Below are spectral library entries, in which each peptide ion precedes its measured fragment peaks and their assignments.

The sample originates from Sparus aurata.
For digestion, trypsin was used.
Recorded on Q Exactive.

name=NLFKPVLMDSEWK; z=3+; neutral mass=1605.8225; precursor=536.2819
120.081 / 62% "immonium F"
120.162 / 15%
129.102 / 100% "y1-H2O"
130.086 / 32% "y1-NH3"
141.102 / 53%
144.408 / 16%
147.113 / 18% "y1"
155.117 / 25%
159.091 / 33% "immonium W"
169.097 / 44%
169.133 / 20%
172.115 / 38%
172.184 / 14%
172.491 / 15%
183.112 / 17%
196.555 / 21%
200.139 / 56% "a2"
201.122 / 18%
217.137 / 56%
249.592 / 15%
260.559 / 18%
276.168 / 14%
283.038 / 27%
284.124 / 88%
284.171 / 21%
297.155 / 19%
298.769 / 19%
299.061 / 31%
320.444 / 17%
327.207 / 15%
333.191 / 40% "y2"
403.197 / 38%
431.193 / 43%
442.244 / 19%
516.281 / 20%
544.276 / 26%
549.265 / 24% "y4"
556.806 / 19%
621.363 / 15%
664.290 / 28% "y5"
675.319 / 27%
741.380 / 23%
789.408 / 18%
795.337 / 23% "y6"
841.427 / 17%
1019.435 / 16%
1104.539 / 29% "y9"
Conf.: near certain